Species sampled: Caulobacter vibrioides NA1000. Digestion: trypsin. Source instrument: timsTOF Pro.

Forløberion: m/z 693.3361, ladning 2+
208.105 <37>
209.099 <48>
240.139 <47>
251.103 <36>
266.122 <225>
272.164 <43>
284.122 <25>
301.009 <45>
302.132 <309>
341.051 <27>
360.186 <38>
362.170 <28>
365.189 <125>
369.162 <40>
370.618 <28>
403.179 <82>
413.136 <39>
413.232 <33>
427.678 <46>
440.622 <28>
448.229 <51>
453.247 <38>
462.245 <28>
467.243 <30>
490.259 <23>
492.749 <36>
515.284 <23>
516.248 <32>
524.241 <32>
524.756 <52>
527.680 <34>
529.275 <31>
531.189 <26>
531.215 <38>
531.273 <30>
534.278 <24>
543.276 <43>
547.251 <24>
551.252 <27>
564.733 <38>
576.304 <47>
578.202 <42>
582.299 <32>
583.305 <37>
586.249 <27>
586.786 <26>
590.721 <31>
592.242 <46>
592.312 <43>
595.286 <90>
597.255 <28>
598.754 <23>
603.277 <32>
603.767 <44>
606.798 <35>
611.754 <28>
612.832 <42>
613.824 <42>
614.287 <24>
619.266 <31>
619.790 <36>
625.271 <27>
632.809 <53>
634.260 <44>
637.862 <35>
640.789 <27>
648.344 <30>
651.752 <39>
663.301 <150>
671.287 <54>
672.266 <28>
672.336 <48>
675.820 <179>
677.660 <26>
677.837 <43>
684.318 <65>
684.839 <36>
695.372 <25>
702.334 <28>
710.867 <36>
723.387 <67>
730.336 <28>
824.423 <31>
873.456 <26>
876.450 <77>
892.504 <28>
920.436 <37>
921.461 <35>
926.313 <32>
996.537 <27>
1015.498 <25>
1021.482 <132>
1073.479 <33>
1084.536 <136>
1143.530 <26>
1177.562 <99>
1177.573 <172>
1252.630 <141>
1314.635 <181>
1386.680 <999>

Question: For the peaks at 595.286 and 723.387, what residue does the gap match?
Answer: The spacing of 128.101 matches lysine (K), whose residue mass is 128.095.

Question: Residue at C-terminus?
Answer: D = aspartate.

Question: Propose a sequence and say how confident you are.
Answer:
  AHGVTEKPYTPAD - very strong, 99%

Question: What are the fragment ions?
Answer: 302.13 y3; 266.12 b3; 1314.64 y12; 1177.57 y11; 663.30 y6; 1252.63 b12; 1084.54 b10; 1021.48 y9; 365.19 b4; 595.29 b6; 403.18 y4; 723.39 b7; 448.23 b5-H2O; 209.10 b2; 920.44 y8; 582.30 b11-H2O 2+; 362.17 internal PYT; 284.12 y3-H2O

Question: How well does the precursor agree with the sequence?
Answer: The m/z should be 693.3384 in theory, so the error is -3.4 ppm.

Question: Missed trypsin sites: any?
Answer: No, none.

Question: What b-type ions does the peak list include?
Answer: b2, b3, b4, b6, b7, b10 and b12.